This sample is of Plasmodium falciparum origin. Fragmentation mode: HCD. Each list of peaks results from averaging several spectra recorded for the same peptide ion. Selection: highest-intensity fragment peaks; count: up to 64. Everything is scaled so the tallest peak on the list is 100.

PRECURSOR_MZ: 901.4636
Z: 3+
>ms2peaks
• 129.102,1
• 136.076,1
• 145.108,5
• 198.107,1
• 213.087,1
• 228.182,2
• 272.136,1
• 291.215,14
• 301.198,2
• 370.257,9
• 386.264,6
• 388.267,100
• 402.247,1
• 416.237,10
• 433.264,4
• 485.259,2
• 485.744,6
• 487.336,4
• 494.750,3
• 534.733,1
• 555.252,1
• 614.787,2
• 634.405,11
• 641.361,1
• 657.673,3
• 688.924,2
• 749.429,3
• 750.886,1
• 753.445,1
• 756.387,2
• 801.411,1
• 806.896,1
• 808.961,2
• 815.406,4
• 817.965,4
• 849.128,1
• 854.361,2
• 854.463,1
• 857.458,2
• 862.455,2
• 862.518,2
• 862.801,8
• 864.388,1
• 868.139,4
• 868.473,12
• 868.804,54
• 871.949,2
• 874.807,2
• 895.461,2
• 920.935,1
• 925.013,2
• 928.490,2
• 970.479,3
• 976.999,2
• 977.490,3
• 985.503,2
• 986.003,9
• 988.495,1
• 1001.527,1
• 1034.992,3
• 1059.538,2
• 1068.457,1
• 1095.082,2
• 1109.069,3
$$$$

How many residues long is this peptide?
18 residues long.

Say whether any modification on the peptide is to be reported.
Yes. Modification list: an iTRAQ 4-plex tag on the N-terminus, phosphorylation on S3, an iTRAQ 4-plex tag on K10 and an iTRAQ 4-plex tag on K18.

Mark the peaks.
y1 +K[+144.1021] = 291.22 | y2 +P = 388.27 | y3 +V = 487.34 | y4 +F = 634.41 | y5 +D = 749.43 | y6 +L = 862.52 | y9++ +K[+144.1021]EL = 688.92 | y10++ +E = 753.45 | y11++ +E = 817.97 | y13++ +VD = 925.01 | b2 +[+144.1021]-RD = 416.24 | b5 +S[+79.9663]RD = 854.36 | b7 +VD = 1068.46 | b7++ = 534.73 | b11++ = 864.39 | b12++ +L = 920.94 | b14++ +LD = 1034.99 | y2-H2O = 370.26 | y11-H2O++ = 808.96 | y16-H3PO4++ = 1095.08 | b3-H3PO4 = 485.26 | b4-H3PO4 = 641.36 | b5-H3PO4 = 756.39 | b7-H3PO4 = 970.48 | b7-H3PO4++ = 485.74 | b9-H3PO4++ = 614.79 | b10-H3PO4++ = 750.89 | b11-H3PO4++ = 815.41 | b12-H3PO4++ = 871.95 | b13-H3PO4++ = 928.49 | b14-H3PO4++ = 986.00 | b15-H3PO4++ = 1059.54 | b16-H3PO4++ = 1109.07 | precursor-H3PO4+++ = 868.80 | precursor-H2O+++ = 895.46 | RD internal = 272.14 | EK[+144.1021] internal = 402.25 | tag ion = 145.11

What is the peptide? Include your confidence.
1. [+144.1021]-RDS[+79.9663]RDVDEEK[+144.1021]ELLDFVPK[+144.1021] [99%]

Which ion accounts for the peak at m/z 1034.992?
m/z 1034.992 = b14++; the first 14 residues (RDSRDVDEEKELLD), charge 2+.

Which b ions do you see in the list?
b2, b5, b7, b11, b12 and b14.